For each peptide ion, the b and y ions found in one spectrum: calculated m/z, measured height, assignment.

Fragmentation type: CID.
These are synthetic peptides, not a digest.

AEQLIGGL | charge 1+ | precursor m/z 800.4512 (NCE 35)
246.145 1 y3
329.146 11 b3
359.229 3 y4
442.230 37 b4
472.313 5 y5
555.314 100 b5
600.372 10 y6
612.335 41 b6
669.357 50 b7
729.414 1 y7

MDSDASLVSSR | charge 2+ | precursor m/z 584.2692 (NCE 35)
175.119 2 y1
247.075 14 b2
262.151 6 y2
281.171 1 y5^2
334.107 5 b3
349.183 64 y3
360.206 1 y7^2
448.251 100 y4
449.134 26 b4
461.235 5 y9^2
518.749 4 y10^2
520.171 23 b5
561.336 31 y5
607.203 8 b6
648.367 50 y6
719.405 26 y7
720.287 47 b7
819.355 31 b8
834.432 12 y8
906.387 6 b9
921.464 48 y9
993.419 1 b10
1036.491 15 y10

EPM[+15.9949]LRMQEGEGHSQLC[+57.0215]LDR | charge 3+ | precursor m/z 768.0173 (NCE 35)
227.103 1 b2
282.134 1 y4^2
290.146 5 y2
322.165 1 b5^2
374.138 1 b3
403.230 9 y3
446.221 1 y7^2
451.715 3 b7^2
487.222 4 b4
514.751 27 y8^2
516.236 6 b8^2
543.261 48 y9^2
563.261 28 y4
607.783 7 y10^2
609.268 12 b10^2
636.294 50 y11^2
676.345 43 y5
706.308 26 b12^2
749.824 31 b13^2
764.844 1 y13^2
804.403 41 y6
813.854 6 b14^2
830.364 7 y14^2
870.396 10 b15^2
891.435 100 y7
902.422 6 b7
908.415 2 y15^2
950.411 10 b16^2
1006.953 6 b17^2
1028.494 10 y8
1031.465 13 b8
1038.475 7 y17^2
1064.466 18 b18^2
1085.516 12 y9
1088.486 4 b9
1214.558 2 y10
1217.529 16 b10
1271.580 7 y11
1274.550 7 b11
1400.622 1 y12
1411.609 1 b12

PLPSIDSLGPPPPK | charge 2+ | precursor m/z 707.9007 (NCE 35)
211.144 1 b2
244.166 1 y2
308.197 1 b3
341.218 2 y3
353.218 1 y7^2
395.229 1 b4
396.734 1 y8^2
438.271 1 y4
508.313 1 b5
535.324 10 y5
554.306 1 y11^2
592.345 8 y6
602.832 100 y12^2
623.340 3 b6
659.374 2 y13^2
792.461 4 y8
823.456 3 b8
880.477 6 b9
907.488 6 y9
977.530 1 b10
1020.572 2 y10
1074.583 1 b11
1107.604 2 y11
1171.636 1 b12
1204.657 22 y12
1268.688 1 b13
1317.741 1 y13

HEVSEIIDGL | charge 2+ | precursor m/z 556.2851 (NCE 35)
189.123 12 y2
267.109 1 b2
304.150 44 y3
348.172 3 b6^2
366.177 3 b3
404.714 33 b7^2
417.234 37 y4
453.209 9 b4
462.227 8 b8^2
490.738 98 b9^2
530.318 11 y5
582.252 12 b5
659.361 3 y6
695.336 93 b6
746.393 5 y7
808.420 100 b7
845.461 1 y8
923.447 39 b8
974.504 1 y9
980.468 30 b9

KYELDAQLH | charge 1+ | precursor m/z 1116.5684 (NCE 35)
397.219 1 y3
421.208 1 b3
468.257 8 y4
534.292 2 b4
583.283 3 y5
649.319 8 b5
696.367 5 y6
720.356 9 b6
825.410 6 y7
848.415 23 b7
961.499 100 b8
988.473 10 y8

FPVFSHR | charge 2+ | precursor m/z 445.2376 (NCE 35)
175.119 4 y1
245.128 18 b2
273.643 1 y4^2
312.178 3 y2
323.177 12 y5^2
344.197 12 b3
358.182 1 b6^2
371.703 100 y6^2
399.210 16 y3
491.265 4 b4
546.278 48 y4
578.297 1 b5
645.347 55 y5
715.356 5 b6
742.399 7 y6

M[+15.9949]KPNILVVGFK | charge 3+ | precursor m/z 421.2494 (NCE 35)
147.113 3 y1
176.105 1 y3^2
187.099 2 b3^2
225.639 3 y4^2
244.120 3 b4^2
275.173 15 y5^2
276.138 4 b2
294.181 2 y2
300.662 16 b5^2
331.715 24 y6^2
351.203 30 y3
357.204 58 b6^2
373.190 1 b3
388.257 3 y7^2
406.739 45 b7^2
445.279 3 y8^2
450.271 51 y4
456.273 31 b8^2
484.784 2 b9^2
487.233 9 b4
493.805 1 y9^2
549.340 100 y5
557.853 6 y10^2
558.318 6 b10^2
600.317 63 b5
662.424 18 y6
713.401 18 b6
775.508 1 y7
812.470 6 b7
968.560 1 b9

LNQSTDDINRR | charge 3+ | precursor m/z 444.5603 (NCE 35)
166.114 1 y2^2
175.119 1 y1
223.135 1 y3^2
228.134 13 b2
279.677 8 y4^2
331.220 1 y2
337.191 12 y5^2
356.193 4 b3
394.704 3 y6^2
443.225 1 b4
445.228 1 y7^2
445.263 1 y3
488.744 30 y8^2
544.273 32 b5
552.773 100 y9^2
558.347 2 y4
579.281 1 b10^2
609.795 32 y10^2
659.299 1 b6
673.374 1 y5
774.326 1 b7
887.411 1 b8
889.449 1 y7

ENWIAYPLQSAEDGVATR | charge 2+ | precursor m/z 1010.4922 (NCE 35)
347.204 4 y3
430.172 4 b3
446.272 1 y4
453.220 1 y9^2
503.294 3 y5
517.249 1 y10^2
543.256 3 b4
614.293 6 b5
618.321 3 y6
622.318 1 y12^2
703.849 3 y13^2
739.368 1 y14^2
747.363 3 y7
777.357 16 b6
795.910 1 y15^2
818.400 4 y8
874.409 1 b7
888.949 7 y16^2
905.432 10 y9
945.971 1 y17^2
987.493 1 b8
1033.491 3 y10
1115.552 3 b9
1146.575 2 y11
1202.584 1 b10
1243.628 100 y12
1273.621 1 b11
1402.664 1 b12
1406.691 30 y13
1477.728 21 y14
1517.691 1 b13
1574.712 1 b14
1590.812 3 y15
1673.781 6 b15
1744.818 1 b16
1776.891 1 y16
1845.865 1 b17

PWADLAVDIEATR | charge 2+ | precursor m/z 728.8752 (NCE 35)
276.167 2 y2
284.139 27 b2
347.204 9 y3
355.176 16 b3
402.217 1 y7^2
437.735 1 y8^2
470.203 43 b4
476.246 15 y4
494.277 1 y9^2
583.287 27 b5
587.309 1 y11^2
589.330 31 y5
654.325 33 b6
680.349 4 y12^2
704.357 61 y6
753.393 16 b7
803.426 80 y7
868.420 16 b8
874.463 100 y8
981.504 6 b9
987.547 39 y9
1102.574 38 y10
1110.547 6 b10
1173.611 80 y11
1181.584 2 b11
1282.631 2 b12
1359.690 6 y12

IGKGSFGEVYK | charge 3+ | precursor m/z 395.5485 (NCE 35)
147.113 2 y1
155.592 1 y2^2
171.113 1 b2
205.126 1 y3^2
222.134 1 b5^2
269.647 1 y4^2
295.668 2 b6^2
298.158 3 y5^2
299.208 1 b3
310.176 6 y2
324.179 1 b7^2
356.229 1 b4
371.692 2 y6^2
388.701 2 b8^2
409.245 8 y3
415.208 1 y7^2
438.235 1 b9^2
443.261 1 b5
507.766 5 y9^2
519.766 1 b10^2
536.277 100 y10^2
538.287 4 y4
590.330 3 b6
595.309 9 y5
647.351 1 b7
742.377 1 y6
776.394 1 b8
829.409 1 y7
875.462 1 b9
886.430 2 y8